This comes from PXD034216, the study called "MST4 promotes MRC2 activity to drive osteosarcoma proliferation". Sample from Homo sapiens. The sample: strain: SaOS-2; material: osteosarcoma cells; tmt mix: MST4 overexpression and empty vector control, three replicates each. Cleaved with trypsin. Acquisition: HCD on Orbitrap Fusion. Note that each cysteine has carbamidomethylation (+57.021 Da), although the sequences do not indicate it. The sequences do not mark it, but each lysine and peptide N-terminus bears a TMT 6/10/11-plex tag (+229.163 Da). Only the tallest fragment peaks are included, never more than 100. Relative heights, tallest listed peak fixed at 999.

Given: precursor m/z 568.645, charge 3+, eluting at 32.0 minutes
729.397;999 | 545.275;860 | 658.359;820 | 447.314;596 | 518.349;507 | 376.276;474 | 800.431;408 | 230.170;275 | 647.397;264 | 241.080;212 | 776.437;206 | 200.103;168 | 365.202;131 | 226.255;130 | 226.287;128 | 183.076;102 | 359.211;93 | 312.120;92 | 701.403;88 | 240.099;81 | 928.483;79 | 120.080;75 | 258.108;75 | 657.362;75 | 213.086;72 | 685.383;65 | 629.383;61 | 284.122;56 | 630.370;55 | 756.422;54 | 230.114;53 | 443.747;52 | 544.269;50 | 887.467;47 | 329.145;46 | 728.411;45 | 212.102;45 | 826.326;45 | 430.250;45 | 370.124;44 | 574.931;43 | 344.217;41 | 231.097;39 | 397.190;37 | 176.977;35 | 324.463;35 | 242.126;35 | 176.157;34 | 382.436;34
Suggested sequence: EADLAAQEEAAK, probability 0.99
PTMs: only the fixed ones; Molecular formula: C67[13C]8H124N16[15N]2O26; Matched intensity: 78%; Bond coverage: 11 of 11; From protein: Large ribosomal subunit protein uL11m (MRPL11, Q9Y3B7); Organism: Homo sapiens
Interpreted peaks: 729.40 (b5); 545.28 (b3); 658.36 (b4); 447.31 (y2); 518.35 (y3); 376.28 (y1); 800.43 (b6); 230.17 (intact tag); 647.40 (y4); 776.44 (y5); 200.10 (int AQ); 359.21 (b1); 701.40 (a5); 240.10 (int QE-H2O); 928.48 (b7); 258.11 (int QE); 629.38 (y4-H2O); 630.37 (y4-NH3); 230.11 (int QE-CO); 443.75 (y6-H2O²⁺); 887.47 (y6-NH3); 329.15 (int AQE); 430.25 (b2)